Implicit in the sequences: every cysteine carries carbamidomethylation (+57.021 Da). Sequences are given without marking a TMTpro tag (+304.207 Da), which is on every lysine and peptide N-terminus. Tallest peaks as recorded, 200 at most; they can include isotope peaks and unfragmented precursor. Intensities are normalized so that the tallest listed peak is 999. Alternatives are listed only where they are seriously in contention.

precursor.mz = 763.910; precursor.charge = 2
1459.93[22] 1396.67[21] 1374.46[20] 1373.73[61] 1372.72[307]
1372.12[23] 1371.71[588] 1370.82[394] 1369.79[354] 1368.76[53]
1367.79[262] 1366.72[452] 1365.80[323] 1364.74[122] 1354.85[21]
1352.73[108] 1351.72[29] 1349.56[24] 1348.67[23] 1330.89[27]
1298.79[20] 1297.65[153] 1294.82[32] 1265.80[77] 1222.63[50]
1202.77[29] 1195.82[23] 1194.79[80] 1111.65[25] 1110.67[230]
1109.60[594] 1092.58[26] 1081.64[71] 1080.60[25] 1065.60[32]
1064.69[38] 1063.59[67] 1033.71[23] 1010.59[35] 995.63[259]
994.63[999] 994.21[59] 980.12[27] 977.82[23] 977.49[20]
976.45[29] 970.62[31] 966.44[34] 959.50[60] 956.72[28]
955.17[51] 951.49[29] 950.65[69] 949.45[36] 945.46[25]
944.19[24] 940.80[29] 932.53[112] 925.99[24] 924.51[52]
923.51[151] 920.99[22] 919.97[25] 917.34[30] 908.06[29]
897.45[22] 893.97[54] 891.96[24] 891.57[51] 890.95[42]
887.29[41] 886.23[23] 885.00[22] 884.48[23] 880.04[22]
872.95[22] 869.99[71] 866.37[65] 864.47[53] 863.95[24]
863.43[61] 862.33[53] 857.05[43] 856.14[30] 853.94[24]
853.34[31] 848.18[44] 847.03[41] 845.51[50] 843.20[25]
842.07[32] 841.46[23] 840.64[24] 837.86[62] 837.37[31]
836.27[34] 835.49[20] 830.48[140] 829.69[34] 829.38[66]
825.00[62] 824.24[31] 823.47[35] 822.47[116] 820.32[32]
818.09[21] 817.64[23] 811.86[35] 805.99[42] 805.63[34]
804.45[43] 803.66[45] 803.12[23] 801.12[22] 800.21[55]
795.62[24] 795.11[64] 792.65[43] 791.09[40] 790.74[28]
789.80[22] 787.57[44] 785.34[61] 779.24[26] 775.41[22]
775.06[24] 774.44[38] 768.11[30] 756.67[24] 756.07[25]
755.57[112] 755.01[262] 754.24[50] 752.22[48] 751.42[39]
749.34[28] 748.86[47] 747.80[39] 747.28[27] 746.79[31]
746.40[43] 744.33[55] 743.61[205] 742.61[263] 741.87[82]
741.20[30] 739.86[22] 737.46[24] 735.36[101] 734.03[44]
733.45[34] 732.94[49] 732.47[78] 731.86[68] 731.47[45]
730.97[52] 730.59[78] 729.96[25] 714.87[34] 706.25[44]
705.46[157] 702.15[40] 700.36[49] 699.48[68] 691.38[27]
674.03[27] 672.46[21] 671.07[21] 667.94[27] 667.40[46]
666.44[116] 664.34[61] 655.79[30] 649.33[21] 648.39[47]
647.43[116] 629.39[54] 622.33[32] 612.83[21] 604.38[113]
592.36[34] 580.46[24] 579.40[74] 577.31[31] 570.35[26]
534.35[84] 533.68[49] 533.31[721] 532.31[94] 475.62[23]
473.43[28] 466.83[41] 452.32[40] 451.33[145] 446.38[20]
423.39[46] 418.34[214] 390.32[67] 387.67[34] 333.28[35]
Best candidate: IDATSASMLASR 99%
Monoisotopic mass: 1525.8095 Da
Backbone bonds with an ion: 11 of 11
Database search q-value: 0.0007
Precursor neutral mass: 1525.805 Da
Residues the ladder does not order: none
Identified fragments:
y3 333.28
y4 446.38
y5 577.31
y7 735.36
y8 822.47
y9 923.51
y10 994.63
y11 1109.60
b1 418.34
b2 533.31
b3 604.38
b4 705.46
b6 863.43
b7 950.65
b8 1081.64
b10 1265.80
b11 1352.73
y6-17 647.43
b5-18 774.44
b6-18 845.51
b7-18 932.53
b8-18 1063.59
a1 390.32
precursor-18^2 755.01
y6-17 13C 648.39
y8 13C 823.47
y9 13C 924.51
b7 13C 951.49
y10 13C 995.63
b8-18 13C 1064.69
y11 13C 1110.67

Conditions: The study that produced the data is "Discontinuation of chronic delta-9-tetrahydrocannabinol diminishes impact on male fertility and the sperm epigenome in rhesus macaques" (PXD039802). Sample: Macaca mulatta. The sample: run type: fraction series; material: seminal fluid; mixed conditions: pre-THC, moderate THC, heavy THC and post-discontinuation samples plus pooled reference. Cleavage enzyme: trypsin. Analysis was carried out on Orbitrap Fusion. Expect fragment mass errors of up to 0.5 m/z.